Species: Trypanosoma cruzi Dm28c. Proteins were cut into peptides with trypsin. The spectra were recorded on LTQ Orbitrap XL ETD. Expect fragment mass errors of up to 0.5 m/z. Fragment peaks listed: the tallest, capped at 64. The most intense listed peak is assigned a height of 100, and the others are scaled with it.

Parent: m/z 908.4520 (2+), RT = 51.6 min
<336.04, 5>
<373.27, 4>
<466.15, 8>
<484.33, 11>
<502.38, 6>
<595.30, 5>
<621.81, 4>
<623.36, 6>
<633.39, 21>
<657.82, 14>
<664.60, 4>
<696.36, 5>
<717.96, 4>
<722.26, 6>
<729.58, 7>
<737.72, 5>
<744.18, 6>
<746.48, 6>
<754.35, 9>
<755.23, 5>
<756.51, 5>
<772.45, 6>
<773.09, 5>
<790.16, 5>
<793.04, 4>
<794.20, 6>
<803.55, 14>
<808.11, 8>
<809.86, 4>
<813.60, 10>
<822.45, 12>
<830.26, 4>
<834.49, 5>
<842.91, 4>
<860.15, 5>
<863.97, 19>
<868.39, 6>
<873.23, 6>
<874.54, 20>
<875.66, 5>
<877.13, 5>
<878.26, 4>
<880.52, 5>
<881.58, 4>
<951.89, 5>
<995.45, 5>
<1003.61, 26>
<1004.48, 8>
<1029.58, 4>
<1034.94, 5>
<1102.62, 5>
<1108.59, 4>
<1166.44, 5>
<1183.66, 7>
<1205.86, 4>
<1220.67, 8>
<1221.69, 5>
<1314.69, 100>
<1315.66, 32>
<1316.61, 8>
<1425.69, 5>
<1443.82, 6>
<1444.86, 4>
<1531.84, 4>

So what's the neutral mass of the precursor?
1814.889 Da, from (m/z − 1.00728) × 2.

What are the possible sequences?
ATLSEPDVEAGITLEDR
How sure: firm, 99%
Alternatives: -

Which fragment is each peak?
633.39 y(5), 746.48 y(6), 803.55 y(7), 874.54 y(8), 1003.61 y(9), 1102.62 y(10), 1314.69 y(12), 657.82 y(12)^2+, 1443.82 y(13), 822.45 y(15)^2+, 373.27 b(4), 502.38 b(5), 1183.66 b(12), 1425.69 y(13)-H2O, 863.97 y(16)-H2O^2+, 484.33 b(5)-H2O, 696.36 b(7)-H2O, 813.60 b(8) or y(15)-H2O^2+, 875.66 y(8) iso1, 1004.48 y(9) iso1, 1315.66 y(12) iso1, 1444.86 y(13) iso1